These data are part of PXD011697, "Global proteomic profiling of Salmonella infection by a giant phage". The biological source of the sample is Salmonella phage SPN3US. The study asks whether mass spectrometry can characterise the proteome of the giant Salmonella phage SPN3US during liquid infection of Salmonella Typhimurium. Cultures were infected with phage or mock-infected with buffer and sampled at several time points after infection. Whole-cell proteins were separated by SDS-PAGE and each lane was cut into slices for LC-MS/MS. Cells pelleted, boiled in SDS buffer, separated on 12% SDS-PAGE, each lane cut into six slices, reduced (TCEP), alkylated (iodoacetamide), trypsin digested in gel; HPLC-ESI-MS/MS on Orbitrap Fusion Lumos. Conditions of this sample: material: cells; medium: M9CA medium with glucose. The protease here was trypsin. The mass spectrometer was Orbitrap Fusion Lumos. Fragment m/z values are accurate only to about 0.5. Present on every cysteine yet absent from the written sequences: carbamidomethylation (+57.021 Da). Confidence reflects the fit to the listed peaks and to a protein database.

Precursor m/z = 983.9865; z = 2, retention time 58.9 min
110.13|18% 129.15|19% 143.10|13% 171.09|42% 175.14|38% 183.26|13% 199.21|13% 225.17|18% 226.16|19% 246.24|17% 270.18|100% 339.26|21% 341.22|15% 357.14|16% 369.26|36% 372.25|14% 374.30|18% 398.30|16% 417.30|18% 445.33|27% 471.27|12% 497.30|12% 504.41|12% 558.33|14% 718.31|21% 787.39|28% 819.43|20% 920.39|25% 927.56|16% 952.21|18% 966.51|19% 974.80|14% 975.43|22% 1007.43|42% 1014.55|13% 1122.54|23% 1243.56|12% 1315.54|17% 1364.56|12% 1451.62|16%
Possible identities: {"AVVVFSGGQDSTTCLAQAR": 0.99}
Mods: only the fixed ones
Elemental formula: C82H135N25O29S
Monoisotopic mass: 1965.9578 Da
Share of listed intensity explained: 61%
Backbone bonds with an ion: 15 of 18
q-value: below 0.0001
Precursor neutral mass: 1965.958 Da
Order not fixed by the main ion series: A1-V2, G7-Q9
Fragment annotation:
mz,ion
175.14,y1
246.24,y2
374.30,y3
445.33,y4
558.33,y5
718.31,y6
819.43,y7
920.39,y8
1007.43,y9
504.41,y9^2+
1122.54,y10
1364.56,y13
1451.62,y14
171.09,b2
270.18,b3
369.26,b4
357.14,y3-NH3
143.10,a2
341.22,a4
974.80,prec-H2O^2+